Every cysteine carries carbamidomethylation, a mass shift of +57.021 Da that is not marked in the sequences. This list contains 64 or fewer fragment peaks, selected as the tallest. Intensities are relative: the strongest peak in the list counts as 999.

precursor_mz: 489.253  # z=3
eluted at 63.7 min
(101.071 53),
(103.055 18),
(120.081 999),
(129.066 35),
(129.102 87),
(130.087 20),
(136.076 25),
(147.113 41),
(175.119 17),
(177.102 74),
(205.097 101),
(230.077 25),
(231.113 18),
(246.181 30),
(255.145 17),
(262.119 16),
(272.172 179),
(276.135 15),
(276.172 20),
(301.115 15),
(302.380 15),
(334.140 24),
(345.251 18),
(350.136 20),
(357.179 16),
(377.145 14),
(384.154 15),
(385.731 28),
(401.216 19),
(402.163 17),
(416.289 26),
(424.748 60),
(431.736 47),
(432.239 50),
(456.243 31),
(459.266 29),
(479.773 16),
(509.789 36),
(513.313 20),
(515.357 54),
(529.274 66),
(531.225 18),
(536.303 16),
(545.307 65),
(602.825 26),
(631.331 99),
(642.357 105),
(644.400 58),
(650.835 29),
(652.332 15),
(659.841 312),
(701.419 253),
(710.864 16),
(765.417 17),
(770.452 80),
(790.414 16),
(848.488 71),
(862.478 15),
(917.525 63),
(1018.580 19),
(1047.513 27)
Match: FGGDATFKLQEPR (confident, 99%)
Modified residues: none
Theoretical neutral mass: 1464.7361 Da
Bonds covered: 12 of 12
Source protein: Protein FAM83E (FAM83E, Q2M2I3)
Neutral mass: 1464.737 Da
Order not fixed by the main ion series: none
What each peak is:
immonium Q: 101.071
immonium F: 120.081
y1: 175.119
a2: 177.102
b2: 205.097
GGD internal: 230.077
y2-NH3: 255.145
b3: 262.119
y2: 272.172
FK internal: 276.172
GGDA internal: 301.115
b4: 377.145
y6++: 385.731
y3: 401.216
y7++: 459.266
y8++: 509.789
y4: 529.274
b6-H2O: 531.225
y9-H2O++: 536.303
y9++: 545.307
y10++: 602.825
y11++: 631.331
y5: 642.357
y12-H2O++: 650.835
y12++: 659.841
y6: 770.452
y7: 917.525
y8: 1018.580
Another precursor seems to contribute: GAFGEVAVVK [z=2] - b2 129.066, y1 147.113, y2 246.181, b3 276.135, y3 345.251, y4 416.289, y5 515.357, y6 644.400, y7 701.419, y8 848.488

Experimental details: Sample origin: Homo sapiens. Peptides were produced with trypsin as the protease. Method used for fragmentation: HCD.